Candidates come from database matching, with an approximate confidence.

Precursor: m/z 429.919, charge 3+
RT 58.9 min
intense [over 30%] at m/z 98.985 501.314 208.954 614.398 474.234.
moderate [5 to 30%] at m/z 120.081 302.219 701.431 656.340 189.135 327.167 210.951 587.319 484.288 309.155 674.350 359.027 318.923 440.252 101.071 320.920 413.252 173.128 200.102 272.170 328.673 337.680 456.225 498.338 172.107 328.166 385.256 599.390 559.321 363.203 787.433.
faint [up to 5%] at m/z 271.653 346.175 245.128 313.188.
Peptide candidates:
1) FPTQISLAQLR[+14.0157] - strong
Mods: methylation on R11
Explained intensity: 63%
Bond coverage: 8 of 10
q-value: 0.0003
Protein match: Transcription intermediary factor 1-alpha (TRIM24, O15164)
Protein's organism: Homo sapiens
Neutral mass: 1286.735 Da
Residues whose order the peaks leave open: F1-P2, A8-Q9
Ions assigned: y4 = 501.314; y5 = 614.398; b4 = 474.234; imm(F) = 120.081; y2 = 302.219; y6 = 701.431; b6-H2O = 656.340; y1 = 189.135; internal PTQ = 327.167; b5 = 587.319; y4-NH3 = 484.288; internal PTQ-H2O = 309.155; b6 = 674.350; internal PTQI = 440.252; imm(Q) = 101.071; y3-NH3 = 413.252; internal AQ = 200.102; b4-H2O = 456.225; y1-NH3 = 172.107; b3-H2O = 328.166; a5 = 559.321; b7 = 787.433; b3 = 346.175; b2 = 245.128; internal LAQ = 313.188

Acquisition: Sample organism: Homo sapiens. The protease here was trypsin. Fragmentation = HCD.